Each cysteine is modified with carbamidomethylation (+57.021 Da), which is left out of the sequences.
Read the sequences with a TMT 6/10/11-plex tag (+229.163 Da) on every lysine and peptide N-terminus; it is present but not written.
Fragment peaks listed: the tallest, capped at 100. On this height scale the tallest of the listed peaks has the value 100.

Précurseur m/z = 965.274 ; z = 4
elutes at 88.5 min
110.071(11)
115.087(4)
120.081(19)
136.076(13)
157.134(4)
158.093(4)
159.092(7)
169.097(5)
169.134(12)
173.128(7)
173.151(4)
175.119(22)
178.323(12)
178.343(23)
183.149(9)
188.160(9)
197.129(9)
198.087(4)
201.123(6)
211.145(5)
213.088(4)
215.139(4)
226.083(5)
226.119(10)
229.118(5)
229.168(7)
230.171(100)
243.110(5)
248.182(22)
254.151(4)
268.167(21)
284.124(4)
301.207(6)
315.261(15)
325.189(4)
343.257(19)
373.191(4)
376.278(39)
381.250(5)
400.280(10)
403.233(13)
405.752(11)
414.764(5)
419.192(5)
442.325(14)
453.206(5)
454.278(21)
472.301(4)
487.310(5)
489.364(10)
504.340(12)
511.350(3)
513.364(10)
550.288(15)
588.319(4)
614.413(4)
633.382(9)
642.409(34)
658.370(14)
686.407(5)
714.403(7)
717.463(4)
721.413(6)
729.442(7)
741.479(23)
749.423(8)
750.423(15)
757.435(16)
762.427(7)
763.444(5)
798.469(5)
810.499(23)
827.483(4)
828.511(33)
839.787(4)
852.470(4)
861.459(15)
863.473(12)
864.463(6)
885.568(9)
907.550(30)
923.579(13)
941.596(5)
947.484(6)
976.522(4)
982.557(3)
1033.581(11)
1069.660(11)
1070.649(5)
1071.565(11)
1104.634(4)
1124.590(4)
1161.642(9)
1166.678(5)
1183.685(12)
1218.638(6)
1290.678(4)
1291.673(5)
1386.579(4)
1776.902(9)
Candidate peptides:
- LVAEVSLQNPLPVALEGCTFTVEGAGLTEEQK 99%
Elemental formula: C165[13C]8H283N39[15N]2O55S
Calculated mass: 3857.0538 Da
Protein: Protein-glutamine gamma-glutamyltransferase 2 (TGM2, P21980)
Protein positions: 603-634
Species: Homo sapiens
Neutral mass: 3857.067 Da
Peaks accounted for:
* 120.08 = imm. F
* 230.17 = tag ion
* 268.17 = internal PVA
* 315.26 = a1
* 325.19 = internal NPL
* 343.26 = b1
* 376.28 = y1
* 381.25 = internal LPVA
* 442.33 = b2
* 487.31 = y2-NH3
* 504.34 = y2
* 513.36 = b3
* 614.41 = a4
* 633.38 = y3
* 642.41 = b4
* 741.48 = b5
* 762.43 = y4
* 810.50 = b6-H2O
* 828.51 = b6
* 861.46 = y14-NH3++
* 863.47 = y5
* 923.58 = b7-H2O
* 941.60 = b7
* 1033.58 = y7
* 1069.66 = b8
* 1161.64 = y9
* 1166.68 = b9-NH3
* 1290.68 = y10
* 1291.67 = y10 isotope

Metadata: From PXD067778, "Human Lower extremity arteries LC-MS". Species of origin: Homo sapiens. Recorded for this sample: material: lower extremity artery. Enzyme used for proteolysis: trypsin. Data were collected with HCD fragmentation on TripleTOF 5600.